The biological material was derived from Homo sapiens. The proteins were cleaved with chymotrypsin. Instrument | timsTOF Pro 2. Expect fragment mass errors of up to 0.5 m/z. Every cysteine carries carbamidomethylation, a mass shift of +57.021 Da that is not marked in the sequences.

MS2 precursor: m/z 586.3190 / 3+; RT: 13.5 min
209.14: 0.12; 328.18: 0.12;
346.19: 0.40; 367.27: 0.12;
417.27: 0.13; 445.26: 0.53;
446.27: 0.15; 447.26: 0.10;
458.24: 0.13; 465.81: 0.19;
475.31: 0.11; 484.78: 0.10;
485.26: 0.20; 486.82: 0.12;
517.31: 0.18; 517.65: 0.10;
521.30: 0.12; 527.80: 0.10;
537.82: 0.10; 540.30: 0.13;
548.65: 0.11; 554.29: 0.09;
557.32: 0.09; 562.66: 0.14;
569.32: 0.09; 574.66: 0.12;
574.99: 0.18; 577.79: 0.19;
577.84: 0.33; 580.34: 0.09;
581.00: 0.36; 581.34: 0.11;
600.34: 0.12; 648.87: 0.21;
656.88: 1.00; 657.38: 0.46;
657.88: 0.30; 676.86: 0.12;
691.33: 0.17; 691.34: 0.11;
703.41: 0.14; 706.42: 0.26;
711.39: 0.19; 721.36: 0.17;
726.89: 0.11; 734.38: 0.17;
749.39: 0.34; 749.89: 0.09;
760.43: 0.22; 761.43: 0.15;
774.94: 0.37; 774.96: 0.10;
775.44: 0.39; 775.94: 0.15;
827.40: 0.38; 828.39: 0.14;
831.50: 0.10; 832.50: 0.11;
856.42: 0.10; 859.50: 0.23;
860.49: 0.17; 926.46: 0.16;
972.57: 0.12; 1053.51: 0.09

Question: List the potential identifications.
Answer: AHHVPGGGNVKIDSQKL
Confidence: 0.99

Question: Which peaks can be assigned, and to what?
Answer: 209.14 -> b2; 328.18 -> b3-H2O; 346.19 -> b3; 445.26 -> b4; 446.27 -> b4 isotope; 458.24 -> y4-NH3; 465.81 -> y8++; 475.31 -> y4; 527.80 -> b11++; 581.34 -> b6-H2O; 656.88 -> y13++; 703.41 -> y6; 706.42 -> y14++; 749.39 -> b15++; 774.94 -> y15++; 827.40 -> b9; 828.39 -> b9 isotope; 831.50 -> y7; 926.46 -> b10

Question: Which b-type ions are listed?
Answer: b2, b3, b4, b9, b10, b11 and b15.

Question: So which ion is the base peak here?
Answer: Ion: y13++. m/z: 656.88. Corresponds to the last 13 residues (PGGGNVKIDSQKL), charge 2+.

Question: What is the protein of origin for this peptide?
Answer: Microtubule-associated protein 2 (MAP2, P11137), residues 1746 to 1762.